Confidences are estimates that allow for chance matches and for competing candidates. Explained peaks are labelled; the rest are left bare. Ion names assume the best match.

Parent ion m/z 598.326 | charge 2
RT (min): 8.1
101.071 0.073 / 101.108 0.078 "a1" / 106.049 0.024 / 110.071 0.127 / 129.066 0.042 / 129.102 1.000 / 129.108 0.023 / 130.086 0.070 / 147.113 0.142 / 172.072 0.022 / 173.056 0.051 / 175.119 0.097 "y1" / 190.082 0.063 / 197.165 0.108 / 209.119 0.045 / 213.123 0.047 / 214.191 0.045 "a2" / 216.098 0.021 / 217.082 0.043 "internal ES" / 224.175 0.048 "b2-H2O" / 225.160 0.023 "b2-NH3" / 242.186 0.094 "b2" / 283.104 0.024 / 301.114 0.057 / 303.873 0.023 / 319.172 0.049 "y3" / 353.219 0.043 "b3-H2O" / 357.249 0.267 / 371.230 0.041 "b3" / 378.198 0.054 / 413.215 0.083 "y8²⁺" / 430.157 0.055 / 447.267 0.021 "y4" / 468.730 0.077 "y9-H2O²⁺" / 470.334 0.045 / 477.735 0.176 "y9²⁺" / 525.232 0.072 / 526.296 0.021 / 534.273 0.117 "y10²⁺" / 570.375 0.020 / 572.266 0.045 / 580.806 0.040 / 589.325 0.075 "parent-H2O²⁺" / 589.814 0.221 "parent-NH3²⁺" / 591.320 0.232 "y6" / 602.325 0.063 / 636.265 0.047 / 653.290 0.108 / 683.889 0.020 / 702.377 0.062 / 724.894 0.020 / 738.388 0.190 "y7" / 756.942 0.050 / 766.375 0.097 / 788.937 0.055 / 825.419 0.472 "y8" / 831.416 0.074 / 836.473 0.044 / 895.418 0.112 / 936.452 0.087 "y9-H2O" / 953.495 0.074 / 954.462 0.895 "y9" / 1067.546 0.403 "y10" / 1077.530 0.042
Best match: KIESFGSKSGR
Conf.: 0.99
Competing matches: none
Modifications: none; Elemental formula: C51H86N16O17; Explained intensity: 51%; Backbone bonds with an ion: 8 of 10; Species: Homo sapiens; Observed mass: 1194.637 Da; Stretches of unproven order: G6-S7, S9-G10

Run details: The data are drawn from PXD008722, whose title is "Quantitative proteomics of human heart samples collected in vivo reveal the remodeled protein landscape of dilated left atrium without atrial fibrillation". The sample material stems from Homo sapiens. Digestion was done with trypsin. Instrument: Q Exactive (fragmentation by HCD).